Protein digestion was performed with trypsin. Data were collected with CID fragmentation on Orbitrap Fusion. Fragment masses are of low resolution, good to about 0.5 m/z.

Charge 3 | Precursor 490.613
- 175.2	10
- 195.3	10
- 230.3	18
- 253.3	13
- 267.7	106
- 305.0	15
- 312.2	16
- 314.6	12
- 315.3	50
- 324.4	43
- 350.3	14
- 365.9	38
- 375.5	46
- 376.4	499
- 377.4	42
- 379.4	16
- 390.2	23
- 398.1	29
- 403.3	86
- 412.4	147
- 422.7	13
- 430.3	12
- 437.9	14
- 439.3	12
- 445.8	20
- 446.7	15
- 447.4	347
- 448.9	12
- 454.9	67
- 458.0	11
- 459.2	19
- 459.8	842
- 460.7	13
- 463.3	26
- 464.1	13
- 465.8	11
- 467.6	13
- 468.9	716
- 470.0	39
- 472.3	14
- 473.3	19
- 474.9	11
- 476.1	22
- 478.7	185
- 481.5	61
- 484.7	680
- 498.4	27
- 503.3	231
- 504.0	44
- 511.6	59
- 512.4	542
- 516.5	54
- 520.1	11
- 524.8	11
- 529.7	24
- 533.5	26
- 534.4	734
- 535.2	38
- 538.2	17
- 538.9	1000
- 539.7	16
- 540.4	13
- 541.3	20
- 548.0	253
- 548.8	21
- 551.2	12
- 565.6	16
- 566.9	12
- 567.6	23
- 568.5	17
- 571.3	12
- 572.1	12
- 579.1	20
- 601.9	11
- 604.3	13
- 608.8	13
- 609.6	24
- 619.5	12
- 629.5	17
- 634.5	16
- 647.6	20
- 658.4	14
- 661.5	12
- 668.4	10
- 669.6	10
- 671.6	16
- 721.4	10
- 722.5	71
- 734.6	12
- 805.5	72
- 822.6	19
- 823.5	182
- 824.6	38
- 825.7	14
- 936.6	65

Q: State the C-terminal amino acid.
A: Lysine, K.

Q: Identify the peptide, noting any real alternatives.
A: [+229.1629]-YAEETLSAK[+229.1629]
Estimated confidence: secure
Next best: n/a

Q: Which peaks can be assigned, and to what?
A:
m/z 267.7: y3²⁺
m/z 315.3: y4-H2O²⁺
m/z 324.4: y4²⁺
m/z 376.4: y1
m/z 377.4: y1+i
m/z 403.3: b5-H2O²⁺
m/z 412.4: b5²⁺
m/z 447.4: y2
m/z 459.8: b6-H2O²⁺
m/z 468.9: b6²⁺
m/z 484.7: parent-H2O³⁺
m/z 503.3: b7-H2O²⁺
m/z 512.4: b7²⁺
m/z 516.5: y3-H2O
m/z 534.4: y3
m/z 538.9: b8-H2O²⁺ or y8²⁺
m/z 548.0: b8²⁺
m/z 647.6: y4
m/z 722.5: b4
m/z 805.5: b5-H2O
m/z 823.5: b5
m/z 824.6: b5+i
m/z 936.6: b6

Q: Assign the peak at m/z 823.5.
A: m/z 823.5: b5, the first 5 residues (YAEET), charge 1+.

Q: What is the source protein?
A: Obscurin (Obscn, A2AAJ9), residues 6756 to 6764.